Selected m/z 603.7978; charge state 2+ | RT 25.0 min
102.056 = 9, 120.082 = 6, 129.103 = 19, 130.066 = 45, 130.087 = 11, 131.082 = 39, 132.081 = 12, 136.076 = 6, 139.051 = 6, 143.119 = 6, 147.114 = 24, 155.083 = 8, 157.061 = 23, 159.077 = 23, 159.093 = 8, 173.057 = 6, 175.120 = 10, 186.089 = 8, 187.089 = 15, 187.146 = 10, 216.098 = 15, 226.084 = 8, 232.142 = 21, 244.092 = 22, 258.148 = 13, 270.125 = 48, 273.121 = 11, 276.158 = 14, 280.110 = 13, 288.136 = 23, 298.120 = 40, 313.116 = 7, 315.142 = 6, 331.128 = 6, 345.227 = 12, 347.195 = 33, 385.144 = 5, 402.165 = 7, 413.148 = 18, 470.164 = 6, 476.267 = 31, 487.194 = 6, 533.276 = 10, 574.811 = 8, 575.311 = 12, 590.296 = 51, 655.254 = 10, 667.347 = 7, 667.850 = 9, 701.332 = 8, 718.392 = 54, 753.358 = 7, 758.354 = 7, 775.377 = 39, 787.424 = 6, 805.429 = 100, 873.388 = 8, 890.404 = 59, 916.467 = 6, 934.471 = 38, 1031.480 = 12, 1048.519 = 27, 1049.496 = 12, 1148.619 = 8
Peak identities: {"175.120": "y1", "232.142": "y2", "345.227": "y3", "476.267": "y4", "718.392": "y6", "805.429": "y7", "934.471": "y8", "1048.519": "y9", "159.077": "b2", "273.121": "b3", "402.165": "b4", "787.424": "y7-H2O", "916.467": "y8-H2O", "131.082": "a2", "313.116": "int NES-H2O", "331.128": "int NES", "102.056": "imm E"}
Shortlist: {"SANESLEMLGR": "confident"}
Chemical formula: C48H83N15O19S
Monoisotopic mass: 1205.5710 Da
Bonds covered: 8 of 10
Precursor neutral mass: 1205.581 Da
Order not shown by the fragments: S1-A2, L6-E7
Likely interfering peptide: EWDGQGWAEK (2+), giving y1 147.114, y2 276.158, y3 347.195, y4 533.276, y5 590.296, y7 775.377, y8 890.404

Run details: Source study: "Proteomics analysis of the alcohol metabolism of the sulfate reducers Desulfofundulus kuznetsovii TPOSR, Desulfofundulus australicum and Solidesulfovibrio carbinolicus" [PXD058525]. Mid-exponential cells pelleted, sonicated, reduced (DTT), urea-denatured, acrylamide-alkylated, protein aggregation capture on magnetic beads, on-bead trypsin digestion, C8 cleanup; label-free nLC-MS/MS on Orbitrap Exploris 480. Sample conditions: material: cells; genotype: wild type; treatment: electron donor: methanol; dose: 20 mM; medium: sulfate basal medium with cobalt and vitamin B12; time: mid-exponential phase. The peptides come from proteins digested with trypsin. Fragmentation by HCD; spectra measured on Orbitrap Exploris 480.